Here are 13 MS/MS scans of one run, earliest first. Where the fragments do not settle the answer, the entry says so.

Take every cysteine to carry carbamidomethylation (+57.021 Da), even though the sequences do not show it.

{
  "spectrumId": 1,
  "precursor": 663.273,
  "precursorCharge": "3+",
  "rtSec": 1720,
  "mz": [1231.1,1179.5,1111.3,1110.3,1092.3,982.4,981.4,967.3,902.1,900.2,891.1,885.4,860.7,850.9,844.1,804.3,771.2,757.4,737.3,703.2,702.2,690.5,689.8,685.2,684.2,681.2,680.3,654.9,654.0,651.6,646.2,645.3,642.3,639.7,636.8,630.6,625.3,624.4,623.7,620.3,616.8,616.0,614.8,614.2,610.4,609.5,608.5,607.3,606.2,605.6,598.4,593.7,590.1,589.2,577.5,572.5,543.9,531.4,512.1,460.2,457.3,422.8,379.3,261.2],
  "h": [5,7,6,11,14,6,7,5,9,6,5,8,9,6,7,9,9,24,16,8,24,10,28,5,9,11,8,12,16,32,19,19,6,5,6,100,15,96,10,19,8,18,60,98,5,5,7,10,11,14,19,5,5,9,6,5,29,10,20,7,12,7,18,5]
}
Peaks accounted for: {"379.3": "y7++", "422.8": "y8++", "460.2": "y4+", "512.1": "b6-H3PO4+", "531.4": "y5+", "543.9": "y10++", "630.6": "parent-H3PO4+++", "642.3": "y6-H2O+", "680.3": "b13-H3PO4++", "689.8": "y12++", "757.4": "y7+", "804.3": "b8-H3PO4+", "902.1": "b8+"}
Sequences that fit: {"AAS[+79.9663]DGQYENQSPEATSPR": "probable, 90%"}
Monoisotopic mass: 1986.7956 Da | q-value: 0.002 | Precursor neutral mass: 1986.797 Da | Residues whose order the peaks leave open: A1-Q6, Y7-E8, N9-Q10, P12-E13, T15-R18

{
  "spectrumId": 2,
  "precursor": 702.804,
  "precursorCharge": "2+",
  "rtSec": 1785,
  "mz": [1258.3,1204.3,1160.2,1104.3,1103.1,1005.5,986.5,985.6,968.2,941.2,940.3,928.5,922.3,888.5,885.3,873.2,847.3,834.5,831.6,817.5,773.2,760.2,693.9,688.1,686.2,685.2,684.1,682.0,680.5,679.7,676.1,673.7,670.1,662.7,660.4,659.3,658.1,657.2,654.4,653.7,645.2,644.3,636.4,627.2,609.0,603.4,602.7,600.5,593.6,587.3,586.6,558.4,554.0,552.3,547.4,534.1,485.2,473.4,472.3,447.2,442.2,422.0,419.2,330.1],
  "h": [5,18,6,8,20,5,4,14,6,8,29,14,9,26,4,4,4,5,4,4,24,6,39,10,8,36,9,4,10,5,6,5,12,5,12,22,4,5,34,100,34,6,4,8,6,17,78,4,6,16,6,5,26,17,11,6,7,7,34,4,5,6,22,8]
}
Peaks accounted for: {"419.2": "y4+", "447.2": "b4-H2O+", "534.1": "b5-H3PO4+", "547.4": "y5+", "552.3": "y9++", "554.0": "y10-H3PO4++", "602.7": "y10++", "653.7": "parent-H3PO4++", "659.3": "y11++ or y6-NH3+", "676.1": "y6+", "693.9": "parent-H2O++", "760.2": "b7-H3PO4+", "773.2": "y7+", "888.5": "b8-H3PO4+", "922.3": "y8-H2O+", "940.3": "y8+", "941.2": "y8+ isotope", "968.2": "b8-H2O+", "1005.5": "y9-H3PO4+", "1103.1": "y9+", "1104.3": "y9+ isotope", "1204.3": "y10+", "1258.3": "b11+"}
Sequences that fit: {"SITYS[+79.9663]PEQGSQK": "secure, 99%"}
Monoisotopic mass: 1403.5970 Da | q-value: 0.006 | Precursor neutral mass: 1403.593 Da | Residues whose order the peaks leave open: S1-I2, G9-Q11

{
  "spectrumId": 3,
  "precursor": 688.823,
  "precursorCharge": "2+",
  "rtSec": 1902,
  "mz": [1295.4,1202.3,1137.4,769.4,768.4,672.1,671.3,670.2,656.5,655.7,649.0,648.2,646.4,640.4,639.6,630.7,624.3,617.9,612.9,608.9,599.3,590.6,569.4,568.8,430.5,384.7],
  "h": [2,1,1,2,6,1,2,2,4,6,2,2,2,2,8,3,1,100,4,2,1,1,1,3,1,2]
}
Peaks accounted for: {"568.8": "y11-H3PO4++", "608.9": "y11-H2O++", "617.9": "y11++", "624.3": "y6-H3PO4+"}
Sequences that fit: {"AAPPACSS[+79.9663]PVLAR": "probable, 85%", "AAPPACS[+79.9663]SPVLAR": "outside chance, 5%"}
Monoisotopic mass: 1375.6319 Da | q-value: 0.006 | Precursor neutral mass: 1375.631 Da | Residues whose order the peaks leave open: P3-R13

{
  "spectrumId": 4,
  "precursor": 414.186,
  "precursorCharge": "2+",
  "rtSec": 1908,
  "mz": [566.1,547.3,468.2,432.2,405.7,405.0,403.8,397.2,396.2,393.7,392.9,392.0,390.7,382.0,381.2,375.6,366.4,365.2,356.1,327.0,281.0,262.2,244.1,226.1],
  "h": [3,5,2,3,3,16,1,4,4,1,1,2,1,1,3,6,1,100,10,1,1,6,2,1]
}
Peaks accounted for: {"244.1": "y2-H2O+", "262.2": "y2+", "365.2": "parent-H3PO4++", "396.2": "b3+", "405.0": "parent-H2O++", "432.2": "y4+", "468.2": "b5-H3PO4+", "547.3": "y5+", "566.1": "b5+"}
Sequences that fit: {"S[+79.9663]LDGLSR": "probable, 95%"}
Monoisotopic mass: 826.3586 Da | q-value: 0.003 | Precursor neutral mass: 826.357 Da | Residues whose order the peaks leave open: S1-L2, G4-L5, S6-R7

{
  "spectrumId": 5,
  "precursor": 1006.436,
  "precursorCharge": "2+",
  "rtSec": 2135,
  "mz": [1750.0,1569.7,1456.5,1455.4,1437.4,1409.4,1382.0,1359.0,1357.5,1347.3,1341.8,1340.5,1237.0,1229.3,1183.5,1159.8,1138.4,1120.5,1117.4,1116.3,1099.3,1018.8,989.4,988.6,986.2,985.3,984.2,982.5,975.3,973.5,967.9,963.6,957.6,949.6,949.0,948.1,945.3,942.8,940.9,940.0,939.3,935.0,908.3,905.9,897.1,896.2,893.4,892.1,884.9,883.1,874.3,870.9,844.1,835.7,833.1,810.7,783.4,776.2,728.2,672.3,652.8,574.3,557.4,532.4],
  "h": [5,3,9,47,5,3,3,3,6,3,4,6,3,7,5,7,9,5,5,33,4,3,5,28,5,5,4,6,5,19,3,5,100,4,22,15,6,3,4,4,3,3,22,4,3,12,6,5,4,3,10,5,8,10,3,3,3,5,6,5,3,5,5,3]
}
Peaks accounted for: {"574.3": "y5-H3PO4+", "728.2": "y12++", "776.2": "y7-H3PO4+", "783.4": "b7+", "835.7": "y14++", "874.3": "y7+", "893.4": "y15++", "896.2": "b8+", "897.1": "b8+ isotope", "957.6": "parent-H3PO4++", "984.2": "y8-H2O+", "985.3": "y8-NH3+", "1099.3": "y9-NH3+", "1116.3": "y9+", "1117.4": "y9+ isotope", "1120.5": "b10-H2O+", "1138.4": "b10+", "1229.3": "y10+", "1357.5": "y12-H3PO4+", "1409.4": "b13-H2O+", "1437.4": "y12-H2O+", "1455.4": "y12+", "1456.5": "y12+ isotope"}
Sequences that fit: {"LLDTNPEINQSDSQDS[+79.9663]R": "uncertain, 50%", "LLDTNPEINQSDS[+79.9663]QDSR": "uncertain, 45%"}
Precursor neutral mass: 2010.857 Da

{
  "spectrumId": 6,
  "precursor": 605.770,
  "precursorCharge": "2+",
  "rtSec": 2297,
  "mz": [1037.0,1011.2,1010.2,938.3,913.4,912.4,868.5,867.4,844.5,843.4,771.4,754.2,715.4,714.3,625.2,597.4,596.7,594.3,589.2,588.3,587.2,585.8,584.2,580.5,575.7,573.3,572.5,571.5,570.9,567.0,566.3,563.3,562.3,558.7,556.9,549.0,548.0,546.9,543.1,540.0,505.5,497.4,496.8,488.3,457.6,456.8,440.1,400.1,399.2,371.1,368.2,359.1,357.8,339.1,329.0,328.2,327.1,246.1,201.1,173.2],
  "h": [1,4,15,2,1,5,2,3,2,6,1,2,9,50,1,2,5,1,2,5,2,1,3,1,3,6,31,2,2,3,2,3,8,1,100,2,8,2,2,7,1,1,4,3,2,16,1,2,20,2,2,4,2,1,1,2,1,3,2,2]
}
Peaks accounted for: {"201.1": "b2+", "246.1": "y2+", "357.8": "y6++", "359.1": "y3+", "399.2": "b4-H3PO4+", "400.1": "b4-H3PO4+ isotope", "456.8": "y8-H3PO4++", "488.3": "y4+", "496.8": "y8-H2O++", "556.9": "parent-H3PO4++", "562.3": "y9++", "566.3": "a5+", "596.7": "parent-H2O++", "625.2": "b6-H3PO4+", "714.3": "y6+", "715.4": "y6+ isotope", "754.2": "b7-H3PO4+", "843.4": "y7+", "844.5": "y7+ isotope", "867.4": "b8-H3PO4+", "868.5": "b8-H3PO4+ isotope", "912.4": "y8-H3PO4+", "913.4": "y8-H3PO4+ isotope", "1010.2": "y8+", "1011.2": "y8+ isotope"}
Sequences that fit: {"SLS[+79.9663]EPEELAR": "secure, 99%"}
Monoisotopic mass: 1209.5278 Da | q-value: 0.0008 | Precursor neutral mass: 1209.525 Da | Residues whose order the peaks leave open: P5-E6, A9-R10

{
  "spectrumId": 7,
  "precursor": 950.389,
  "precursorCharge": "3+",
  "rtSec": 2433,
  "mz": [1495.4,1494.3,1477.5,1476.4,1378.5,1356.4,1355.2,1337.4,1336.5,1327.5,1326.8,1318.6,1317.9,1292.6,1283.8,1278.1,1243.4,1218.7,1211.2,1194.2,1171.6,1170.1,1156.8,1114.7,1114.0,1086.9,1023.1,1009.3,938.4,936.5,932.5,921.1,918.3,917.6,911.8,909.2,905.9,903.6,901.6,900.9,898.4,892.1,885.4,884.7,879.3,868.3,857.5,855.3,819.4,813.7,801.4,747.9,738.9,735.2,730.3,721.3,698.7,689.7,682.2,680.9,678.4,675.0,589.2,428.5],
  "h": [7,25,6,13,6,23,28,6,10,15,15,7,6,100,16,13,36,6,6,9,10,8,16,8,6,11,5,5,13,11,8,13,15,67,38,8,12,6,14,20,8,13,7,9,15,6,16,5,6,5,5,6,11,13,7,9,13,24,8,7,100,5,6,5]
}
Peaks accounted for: {"678.4": "y13++", "698.7": "b13-H3PO4++", "735.2": "y14++", "738.9": "b13-H2O++", "819.4": "b16-H3PO4++", "857.5": "y17++", "1114.7": "y10+", "1171.6": "y11+", "1194.2": "b23-H3PO4++", "1243.4": "b23++ or b24-H3PO4++", "1292.6": "b24++", "1336.5": "b25++"}
Sequences that fit: {"SRTLS[+79.9663]QS[+79.9663]SESGTLPSGPPGHTMEVSC": "outside chance, 15%", "SRTLS[+79.9663]QSS[+79.9663]ESGTLPSGPPGHTMEVSC": "outside chance, 10%", "S[+79.9663]RTLS[+79.9663]QSSESGTLPSGPPGHTMEVSC": "outside chance, 10%", "SRTLSQS[+79.9663]S[+79.9663]ESGTLPSGPPGHTMEVSC": "outside chance, 10%"}
Precursor neutral mass: 2848.145 Da

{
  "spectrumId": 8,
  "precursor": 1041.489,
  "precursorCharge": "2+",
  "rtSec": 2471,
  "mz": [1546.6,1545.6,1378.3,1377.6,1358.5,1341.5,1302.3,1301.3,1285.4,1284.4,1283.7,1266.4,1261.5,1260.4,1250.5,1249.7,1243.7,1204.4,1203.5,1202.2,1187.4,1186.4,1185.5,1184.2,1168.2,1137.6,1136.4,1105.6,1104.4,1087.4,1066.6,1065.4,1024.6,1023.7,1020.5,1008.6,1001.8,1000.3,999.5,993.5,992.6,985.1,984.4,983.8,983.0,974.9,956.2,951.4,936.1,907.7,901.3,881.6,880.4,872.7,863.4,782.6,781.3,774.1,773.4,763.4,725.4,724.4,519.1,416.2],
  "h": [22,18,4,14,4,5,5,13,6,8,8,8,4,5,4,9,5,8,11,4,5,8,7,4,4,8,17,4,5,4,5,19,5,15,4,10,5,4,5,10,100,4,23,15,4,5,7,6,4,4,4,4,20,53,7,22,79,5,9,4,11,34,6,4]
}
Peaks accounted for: {"416.2": "y4+", "519.1": "b5-H2O+", "724.4": "y8+", "725.4": "y8+ isotope", "773.4": "y19++", "781.3": "y9+", "872.7": "y21++", "880.4": "y10+", "881.6": "y10+ isotope", "951.4": "y11+", "984.4": "y23++", "992.6": "parent-H3PO4++", "999.5": "b11-H2O+", "1008.6": "y12+", "1065.4": "y13+", "1066.6": "y13+ isotope", "1104.4": "b14-H3PO4+", "1105.6": "b14-H3PO4+ isotope", "1136.4": "y14+", "1137.6": "y14+ isotope", "1185.5": "b14-NH3+", "1203.5": "b15-H3PO4+", "1204.4": "b15-H3PO4+ isotope", "1249.7": "y15+", "1250.5": "y15+ isotope", "1260.4": "b16-H3PO4+", "1261.5": "b16-H3PO4+ isotope", "1283.7": "b15-H2O+", "1284.4": "b15-NH3+", "1285.4": "b15-NH3+ isotope", "1301.3": "b15+", "1302.3": "b15+ isotope", "1341.5": "b16-NH3+", "1358.5": "b16+", "1377.6": "y17+", "1545.6": "y19+"}
Sequences that fit: {"NGS[+79.9663]PTPAGALAGGAVGPPGGPGSR": "probable, 90%", "NGSPT[+79.9663]PAGALAGGAVGPPGGPGSR": "outside chance, 5%"}
Monoisotopic mass: 2080.9691 Da | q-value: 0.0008 | Precursor neutral mass: 2080.963 Da | Residues whose order the peaks leave open: G2-S3, P4-T5, P6-A7, G8-A9, P17-G20, P21-R24

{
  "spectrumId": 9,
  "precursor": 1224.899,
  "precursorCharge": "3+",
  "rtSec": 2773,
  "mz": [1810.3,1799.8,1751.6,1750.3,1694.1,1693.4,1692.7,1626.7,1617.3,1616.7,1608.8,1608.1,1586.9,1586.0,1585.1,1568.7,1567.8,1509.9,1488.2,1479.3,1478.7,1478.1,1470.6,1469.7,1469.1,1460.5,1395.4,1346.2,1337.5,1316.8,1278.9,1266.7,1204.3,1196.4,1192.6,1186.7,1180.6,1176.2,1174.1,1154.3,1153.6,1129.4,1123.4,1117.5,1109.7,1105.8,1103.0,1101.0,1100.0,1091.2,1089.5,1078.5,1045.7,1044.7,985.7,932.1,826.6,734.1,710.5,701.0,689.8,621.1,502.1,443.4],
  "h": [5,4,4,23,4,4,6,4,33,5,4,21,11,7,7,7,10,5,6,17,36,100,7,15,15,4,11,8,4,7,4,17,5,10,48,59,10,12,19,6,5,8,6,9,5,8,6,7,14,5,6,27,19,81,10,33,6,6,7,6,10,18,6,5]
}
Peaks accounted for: {"502.1": "y4+", "621.1": "b6-H3PO4+", "689.8": "y12++", "826.6": "y15++", "932.1": "y17++", "985.7": "y28+++", "1044.7": "y19++", "1078.5": "y30+++", "1100.0": "y20-H2O++", "1153.6": "y10+", "1192.6": "parent-H3PO4+++", "1196.4": "b23++", "1316.8": "y25++", "1395.4": "b27++", "1469.1": "y28-H2O++ or y28-NH3++", "1478.1": "y28++", "1608.1": "y30-H2O++ or y30-NH3++", "1616.7": "y30++"}
Sequences that fit: {"TAST[+79.9663]PT[+79.9663]PPQTGGSLEPQPNGESPQVAVIIRPDDR": "outside chance, 25%", "TAS[+79.9663]TPT[+79.9663]PPQTGGSLEPQPNGESPQVAVIIRPDDR": "outside chance, 15%", "TAS[+79.9663]T[+79.9663]PTPPQTGGSLEPQPNGESPQVAVIIRPDDR": "outside chance, 10%", "TAST[+79.9663]PTPPQTGGS[+79.9663]LEPQPNGESPQVAVIIRPDDR": "outside chance, 10%"}
Precursor neutral mass: 3671.675 Da

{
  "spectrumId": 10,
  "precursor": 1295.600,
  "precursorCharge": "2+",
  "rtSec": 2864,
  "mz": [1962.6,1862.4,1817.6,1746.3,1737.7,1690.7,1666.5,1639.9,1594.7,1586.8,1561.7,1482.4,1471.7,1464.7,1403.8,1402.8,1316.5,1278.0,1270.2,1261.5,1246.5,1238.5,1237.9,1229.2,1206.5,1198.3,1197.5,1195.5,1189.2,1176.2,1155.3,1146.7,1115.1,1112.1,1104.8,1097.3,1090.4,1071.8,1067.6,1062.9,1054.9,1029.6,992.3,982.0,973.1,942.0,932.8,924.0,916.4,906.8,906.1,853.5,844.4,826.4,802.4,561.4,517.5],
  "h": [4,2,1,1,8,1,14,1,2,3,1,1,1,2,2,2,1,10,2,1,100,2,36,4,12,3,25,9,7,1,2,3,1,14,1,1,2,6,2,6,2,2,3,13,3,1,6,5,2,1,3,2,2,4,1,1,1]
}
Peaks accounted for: {"826.4": "b8-H3PO4+", "906.1": "b8-H2O+", "932.8": "y18-H3PO4++", "982.0": "y18++", "1062.9": "y20-H3PO4++", "1090.4": "b10-H3PO4+", "1112.1": "y20++", "1146.7": "y21-H3PO4++", "1195.5": "y21++", "1246.5": "parent-H3PO4++", "1316.5": "b12-H3PO4+", "1666.5": "y15+", "1690.7": "b15-H3PO4+", "1737.7": "y16+", "1962.6": "y18+"}
Sequences that fit: {"SLS[+79.9663]PYPKAPS[+79.9663]PEFLNGNNSVVGR": "probable, 85%"}
Monoisotopic mass: 2589.1666 Da | Precursor neutral mass: 2589.185 Da | Residues whose order the peaks leave open: S1-L2, P4-Y5, P6-K7, P9-R23

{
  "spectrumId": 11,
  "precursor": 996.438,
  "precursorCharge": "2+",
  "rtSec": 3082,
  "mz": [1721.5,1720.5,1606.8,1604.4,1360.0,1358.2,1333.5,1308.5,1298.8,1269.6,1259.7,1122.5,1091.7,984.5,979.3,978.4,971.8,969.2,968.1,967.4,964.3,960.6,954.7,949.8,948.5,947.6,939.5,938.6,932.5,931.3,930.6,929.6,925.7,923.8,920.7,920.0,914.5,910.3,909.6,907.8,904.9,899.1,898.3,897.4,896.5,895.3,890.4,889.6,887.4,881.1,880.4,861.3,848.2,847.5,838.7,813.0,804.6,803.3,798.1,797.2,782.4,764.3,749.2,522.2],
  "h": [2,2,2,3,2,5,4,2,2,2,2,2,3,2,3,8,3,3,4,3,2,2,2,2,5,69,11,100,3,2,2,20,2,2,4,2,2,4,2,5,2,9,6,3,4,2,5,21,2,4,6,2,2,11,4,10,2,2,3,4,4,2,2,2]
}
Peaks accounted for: {"782.4": "y6+", "803.3": "b8-H3PO4+", "813.0": "y13++", "847.5": "y14-H3PO4++", "896.5": "y14++", "947.6": "parent-H3PO4++", "1091.7": "y8+", "1122.5": "y9-H3PO4+", "1720.5": "b14+", "1721.5": "b14+ isotope"}
Sequences that fit: {"LSS[+79.9663]TSSEET[+79.9663]QLFHIPR": "uncertain, 40%", "LSS[+79.9663]TSS[+79.9663]EETQLFHIPR": "outside chance, 10%", "LSS[+79.9663]TS[+79.9663]SEETQLFHIPR": "outside chance, 10%", "LSSTS[+79.9663]SEET[+79.9663]QLFHIPR": "outside chance, 5%"}
Precursor neutral mass: 1990.861 Da

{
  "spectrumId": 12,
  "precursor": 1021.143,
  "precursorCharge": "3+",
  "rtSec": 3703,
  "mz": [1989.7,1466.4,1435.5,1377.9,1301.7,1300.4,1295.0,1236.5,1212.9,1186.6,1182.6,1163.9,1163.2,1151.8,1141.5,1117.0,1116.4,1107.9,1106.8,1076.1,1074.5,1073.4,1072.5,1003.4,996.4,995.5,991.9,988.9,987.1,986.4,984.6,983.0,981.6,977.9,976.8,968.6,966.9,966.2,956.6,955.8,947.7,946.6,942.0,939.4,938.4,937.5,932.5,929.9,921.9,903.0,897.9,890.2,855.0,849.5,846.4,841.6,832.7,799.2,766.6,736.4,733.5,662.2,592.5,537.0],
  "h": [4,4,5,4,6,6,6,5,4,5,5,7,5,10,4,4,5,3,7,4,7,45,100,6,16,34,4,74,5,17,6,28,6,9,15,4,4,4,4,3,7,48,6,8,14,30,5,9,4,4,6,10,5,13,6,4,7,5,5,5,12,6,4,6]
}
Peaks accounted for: {"537.0": "y10++", "662.2": "y6+", "733.5": "y7+", "736.4": "b6+", "832.7": "b16-H3PO4++", "841.6": "y16-H3PO4++", "849.5": "b7+", "855.0": "y15++", "890.2": "b17-H3PO4++ or y16++", "929.9": "b17-H2O++", "946.6": "b18-H3PO4++", "984.6": "y18++", "986.4": "b18-H2O++", "988.9": "parent-H3PO4+++", "995.5": "b18++", "1072.5": "y10+", "1073.4": "y10+ isotope", "1116.4": "b21-H3PO4++", "1151.8": "b22-H3PO4++", "1295.0": "b25-H3PO4++", "1989.7": "b18+"}
Sequences that fit: {"TRS[+79.9663]PDVISSASTALS[+79.9663]QDIPEIASEALSR": "favoured, 70%", "TRS[+79.9663]PDVISSAS[+79.9663]TALSQDIPEIASEALSR": "outside chance, 10%", "T[+79.9663]RSPDVISSASTALS[+79.9663]QDIPEIASEALSR": "outside chance, 5%", "TRS[+79.9663]PDVISSAST[+79.9663]ALSQDIPEIASEALSR": "outside chance, 5%"}
Precursor neutral mass: 3060.407 Da

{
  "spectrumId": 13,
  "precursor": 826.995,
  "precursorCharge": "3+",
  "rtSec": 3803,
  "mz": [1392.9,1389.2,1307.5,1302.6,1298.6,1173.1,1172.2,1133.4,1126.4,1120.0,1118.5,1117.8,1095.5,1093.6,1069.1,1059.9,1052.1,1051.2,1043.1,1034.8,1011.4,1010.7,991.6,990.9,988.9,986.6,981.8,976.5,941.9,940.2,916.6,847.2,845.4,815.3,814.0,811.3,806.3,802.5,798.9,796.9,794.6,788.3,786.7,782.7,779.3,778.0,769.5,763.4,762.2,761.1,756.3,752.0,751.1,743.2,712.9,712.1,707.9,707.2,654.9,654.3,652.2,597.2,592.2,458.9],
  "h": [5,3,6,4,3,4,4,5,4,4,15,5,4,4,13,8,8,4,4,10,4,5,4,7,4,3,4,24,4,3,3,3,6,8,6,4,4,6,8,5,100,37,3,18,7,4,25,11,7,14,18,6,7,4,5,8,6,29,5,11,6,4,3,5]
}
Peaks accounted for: {"654.3": "y11++", "769.5": "y13++", "782.7": "b12++", "794.6": "parent-H3PO4+++", "845.4": "y7+", "916.6": "y8+", "990.9": "y16++", "1034.8": "y17++", "1069.1": "y18-H3PO4++"}
Sequences that fit: {"MLS[+79.9663]SS[+79.9663]FEDDPFFADSFLAHR": "uncertain, 40%", "MLSS[+79.9663]S[+79.9663]FEDDPFFADSFLAHR": "outside chance, 35%", "MLS[+79.9663]S[+79.9663]SFEDDPFFADSFLAHR": "outside chance, 10%"}
Precursor neutral mass: 2477.963 Da

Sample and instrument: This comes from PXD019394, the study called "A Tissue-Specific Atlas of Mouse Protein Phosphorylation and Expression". Origin (species): Mus musculus. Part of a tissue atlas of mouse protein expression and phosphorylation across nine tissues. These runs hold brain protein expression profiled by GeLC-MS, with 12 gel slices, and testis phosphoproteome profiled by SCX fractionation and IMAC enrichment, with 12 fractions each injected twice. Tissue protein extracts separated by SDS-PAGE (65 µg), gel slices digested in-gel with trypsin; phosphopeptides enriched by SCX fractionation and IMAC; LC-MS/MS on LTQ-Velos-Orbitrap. Conditions of this sample: run type: fraction series; material: testis; extract: phosphopeptides, SCX-IMAC enrichment; fraction: 4. Protein cleavage by trypsin. Fragmentation mode: CID. Fragment m/z values are accurate only to about 0.5.